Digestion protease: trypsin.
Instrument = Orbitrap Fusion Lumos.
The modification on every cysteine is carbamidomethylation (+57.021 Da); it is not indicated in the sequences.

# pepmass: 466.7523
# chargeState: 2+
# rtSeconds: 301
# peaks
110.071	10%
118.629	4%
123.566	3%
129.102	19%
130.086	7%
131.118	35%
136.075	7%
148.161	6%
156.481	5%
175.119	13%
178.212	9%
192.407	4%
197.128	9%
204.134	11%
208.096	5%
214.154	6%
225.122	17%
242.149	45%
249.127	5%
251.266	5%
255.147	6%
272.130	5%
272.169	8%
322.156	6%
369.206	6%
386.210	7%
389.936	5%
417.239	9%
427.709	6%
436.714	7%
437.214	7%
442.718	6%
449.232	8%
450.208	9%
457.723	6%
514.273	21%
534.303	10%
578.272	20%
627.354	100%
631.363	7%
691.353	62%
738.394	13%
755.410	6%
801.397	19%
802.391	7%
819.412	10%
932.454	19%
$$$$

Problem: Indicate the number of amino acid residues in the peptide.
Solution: The peptide is 7 residues long.

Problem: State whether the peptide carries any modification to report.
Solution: Yes, the peptide has oxidation on M6.

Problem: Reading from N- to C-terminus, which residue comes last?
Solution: Arginine (R)

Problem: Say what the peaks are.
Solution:
  175.119 y1 +R
  322.156 y2 +M(ox)
  450.208 y3 +Q
  578.272 y4 +Q
  691.353 y5 +L
  819.412 y6 +Q
  242.149 b2 +LQ
  514.273 y4-CH4SO
  627.354 y5-CH4SO
  755.410 y6-CH4SO
  802.391 y6-NH3
  225.122 b2-NH3
  214.154 a2

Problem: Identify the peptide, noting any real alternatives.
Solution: {"LQLQQM(ox)R": "99%"}

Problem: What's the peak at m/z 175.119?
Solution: Assignment for m/z 175.119: y1, i.e. the last residue (R), charge 1+.

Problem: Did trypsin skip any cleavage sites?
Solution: Zero missed sites.